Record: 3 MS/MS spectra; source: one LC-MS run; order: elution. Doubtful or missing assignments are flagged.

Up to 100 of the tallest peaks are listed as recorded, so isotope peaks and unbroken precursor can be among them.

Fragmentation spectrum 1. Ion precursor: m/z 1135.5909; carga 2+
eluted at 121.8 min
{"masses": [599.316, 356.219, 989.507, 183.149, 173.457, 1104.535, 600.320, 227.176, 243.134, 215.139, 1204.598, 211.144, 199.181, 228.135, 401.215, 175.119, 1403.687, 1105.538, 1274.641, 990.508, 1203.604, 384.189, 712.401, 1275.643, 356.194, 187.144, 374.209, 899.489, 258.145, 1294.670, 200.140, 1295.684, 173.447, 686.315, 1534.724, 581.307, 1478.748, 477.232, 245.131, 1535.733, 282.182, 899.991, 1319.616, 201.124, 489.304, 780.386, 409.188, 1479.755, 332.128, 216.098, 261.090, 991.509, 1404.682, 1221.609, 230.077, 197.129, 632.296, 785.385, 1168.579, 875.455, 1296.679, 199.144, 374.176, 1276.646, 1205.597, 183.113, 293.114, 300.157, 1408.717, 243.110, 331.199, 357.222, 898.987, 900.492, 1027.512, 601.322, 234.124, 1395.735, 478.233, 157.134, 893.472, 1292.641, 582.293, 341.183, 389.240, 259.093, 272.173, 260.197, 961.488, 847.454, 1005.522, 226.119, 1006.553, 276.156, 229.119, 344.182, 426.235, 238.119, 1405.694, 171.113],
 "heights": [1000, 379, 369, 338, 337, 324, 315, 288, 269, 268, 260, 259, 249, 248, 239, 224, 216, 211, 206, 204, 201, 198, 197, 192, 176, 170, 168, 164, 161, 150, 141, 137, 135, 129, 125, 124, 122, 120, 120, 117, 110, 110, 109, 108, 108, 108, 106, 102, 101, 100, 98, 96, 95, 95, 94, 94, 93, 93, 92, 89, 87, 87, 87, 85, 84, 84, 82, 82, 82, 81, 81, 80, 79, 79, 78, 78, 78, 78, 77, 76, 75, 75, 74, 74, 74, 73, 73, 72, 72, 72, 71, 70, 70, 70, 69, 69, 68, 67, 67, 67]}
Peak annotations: 276.156 -> y2 +EK, 389.240 -> y3 +L, 898.987 -> y16^2, 215.139 -> b2 +TL, 344.182 -> b3 +E, 258.145 -> y2-H2O, 197.129 -> b2-H2O, 187.144 -> a2, 899.489 -> y16^2 13C, 899.991 -> y16^2 13C2, 900.492 -> y16^2 13C3
Peptide: TLEEPPAHVMFILATTELEK isolated at M+1
Assignment confidence: 65%

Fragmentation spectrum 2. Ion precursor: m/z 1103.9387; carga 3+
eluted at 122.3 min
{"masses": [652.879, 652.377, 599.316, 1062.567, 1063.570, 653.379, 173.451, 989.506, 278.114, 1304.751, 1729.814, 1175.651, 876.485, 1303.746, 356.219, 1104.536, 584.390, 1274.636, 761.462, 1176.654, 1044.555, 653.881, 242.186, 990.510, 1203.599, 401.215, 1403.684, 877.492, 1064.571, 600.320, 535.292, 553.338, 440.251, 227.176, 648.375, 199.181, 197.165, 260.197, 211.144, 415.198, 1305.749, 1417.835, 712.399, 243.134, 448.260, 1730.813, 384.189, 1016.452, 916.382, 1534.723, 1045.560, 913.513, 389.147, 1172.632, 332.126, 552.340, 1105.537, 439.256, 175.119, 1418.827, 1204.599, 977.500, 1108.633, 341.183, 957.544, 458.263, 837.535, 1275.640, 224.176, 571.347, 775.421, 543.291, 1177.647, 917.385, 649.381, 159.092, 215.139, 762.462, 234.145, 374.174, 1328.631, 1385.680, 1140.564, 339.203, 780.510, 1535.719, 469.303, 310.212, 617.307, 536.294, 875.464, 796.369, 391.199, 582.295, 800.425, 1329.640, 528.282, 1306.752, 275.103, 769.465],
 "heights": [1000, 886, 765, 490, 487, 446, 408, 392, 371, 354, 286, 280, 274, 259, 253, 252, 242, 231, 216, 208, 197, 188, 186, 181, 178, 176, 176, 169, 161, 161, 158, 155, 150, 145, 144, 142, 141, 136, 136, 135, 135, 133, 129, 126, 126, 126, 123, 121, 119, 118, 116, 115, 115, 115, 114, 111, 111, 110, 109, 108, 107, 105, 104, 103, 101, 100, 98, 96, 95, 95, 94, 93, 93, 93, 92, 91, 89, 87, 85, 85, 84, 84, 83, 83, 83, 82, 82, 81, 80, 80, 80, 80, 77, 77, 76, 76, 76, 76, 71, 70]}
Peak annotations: 584.390 -> y5, 780.510 -> y7 +PV, 837.535 -> y8 +G, 1172.632 -> y11 +M[+15.9949]GM, 278.114 -> b2 +YN, 391.199 -> b3 +L, 957.544 -> b8, 1108.633 -> y11-CH4SO, 1417.835 -> y14-CH4SO, 374.174 -> b3-NH3, 599.316 -> b5-NH3, 712.399 -> b6-NH3, 600.320 -> b5-NH3 13C, 1418.827 -> y14-CH4SO 13C
Peptide: YNLKPLVEIVATGTGGVDPLVM[+15.9949]GMGPVPAIRK isolated at M+1
Assignment confidence: 55%
Other contenders: YNLKPLVEIVATGTGGVDPLVMGM[+15.9949]GPVPAIRK isolated at M+1 - 35%
The site of the modification is ambiguous.

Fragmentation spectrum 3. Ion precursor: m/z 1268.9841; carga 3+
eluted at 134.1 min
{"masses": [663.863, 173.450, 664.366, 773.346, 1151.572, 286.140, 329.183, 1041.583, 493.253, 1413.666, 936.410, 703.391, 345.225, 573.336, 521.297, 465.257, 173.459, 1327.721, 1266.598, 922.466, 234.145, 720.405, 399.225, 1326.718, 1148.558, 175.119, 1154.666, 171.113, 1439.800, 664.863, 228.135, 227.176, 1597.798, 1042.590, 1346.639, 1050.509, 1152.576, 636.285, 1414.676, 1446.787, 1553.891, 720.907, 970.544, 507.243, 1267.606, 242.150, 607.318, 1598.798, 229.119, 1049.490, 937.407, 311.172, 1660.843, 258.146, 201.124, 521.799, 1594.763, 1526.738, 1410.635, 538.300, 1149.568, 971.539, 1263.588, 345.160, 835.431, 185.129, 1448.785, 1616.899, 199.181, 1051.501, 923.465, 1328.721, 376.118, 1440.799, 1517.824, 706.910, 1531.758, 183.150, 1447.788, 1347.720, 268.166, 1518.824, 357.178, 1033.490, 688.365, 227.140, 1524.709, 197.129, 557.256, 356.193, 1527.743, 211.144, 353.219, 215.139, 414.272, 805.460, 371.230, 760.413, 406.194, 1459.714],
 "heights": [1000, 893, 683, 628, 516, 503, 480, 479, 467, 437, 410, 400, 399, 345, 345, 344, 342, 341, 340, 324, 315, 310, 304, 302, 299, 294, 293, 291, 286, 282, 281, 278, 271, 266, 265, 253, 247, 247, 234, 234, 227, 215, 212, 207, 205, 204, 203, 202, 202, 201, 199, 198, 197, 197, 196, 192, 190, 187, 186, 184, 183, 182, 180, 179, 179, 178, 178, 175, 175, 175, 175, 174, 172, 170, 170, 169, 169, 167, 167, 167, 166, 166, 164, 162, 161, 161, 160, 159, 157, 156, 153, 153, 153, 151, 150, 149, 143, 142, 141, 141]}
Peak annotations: 234.145 -> y2 +SK, 406.194 -> y4 +GD, 507.243 -> y5 +T, 636.285 -> y6 +E, 773.346 -> y7 +H, 936.410 -> y8 +Y, 1049.490 -> y9 +L, 1148.558 -> y10 +V, 1263.588 -> y11 +D, 1410.635 -> y12 +M[+15.9949], 171.113 -> b2 +LG, 242.150 -> b3 +A, 356.193 -> b4 +N, 493.253 -> b5 +H, 703.391 -> b7 +PI, 760.413 -> b8 +G, 970.544 -> b10 +PL, 1041.583 -> b11 +A, 521.297 -> b11^2, 1154.666 -> b12 +L, 1326.718 -> b14 +GD, 663.863 -> b14^2, 1439.800 -> b15 +L, 720.405 -> b15^2, 805.460 -> b17^2 +IG, 1459.714 -> y13-CH4SO, 465.257 -> a5, 268.166 -> int PIG, 286.140 -> int LGD, 345.160 -> int C[+57.0215]LA, 357.178 -> int ALGD, 399.225 -> int LGDL, 521.799 -> b11^2 13C, 664.366 -> b14^2 13C, 664.863 -> b14^2 13C2, 720.907 -> b15^2 13C, 937.407 -> y8 13C, 971.539 -> b10 13C, 1042.590 -> b11 13C, 1149.568 -> y10 13C, 1327.721 -> b14 13C, 1328.721 -> b14 13C2, 1440.799 -> b15 13C
Peptide: LGANHPIGPLALGDLIGLDVC[+57.0215]LAIM[+15.9949]DVLYHETGDSK isolated at M+1
Assignment confidence: 99%

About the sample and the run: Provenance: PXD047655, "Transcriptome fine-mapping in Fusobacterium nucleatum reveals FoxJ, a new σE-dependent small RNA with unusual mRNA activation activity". Organism: Fusobacterium nucleatum subsp. nucleatum ATCC 23726. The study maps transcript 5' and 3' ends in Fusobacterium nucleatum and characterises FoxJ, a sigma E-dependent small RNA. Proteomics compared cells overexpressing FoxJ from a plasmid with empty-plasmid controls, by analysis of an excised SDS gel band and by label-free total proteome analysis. Conditions of this sample: strain: ATCC 23726; material: cells; genome: NZ_CP028109.1. Enzymatic digestion was performed using trypsin. Recorded with HCD fragmentation (instrument: Orbitrap Fusion).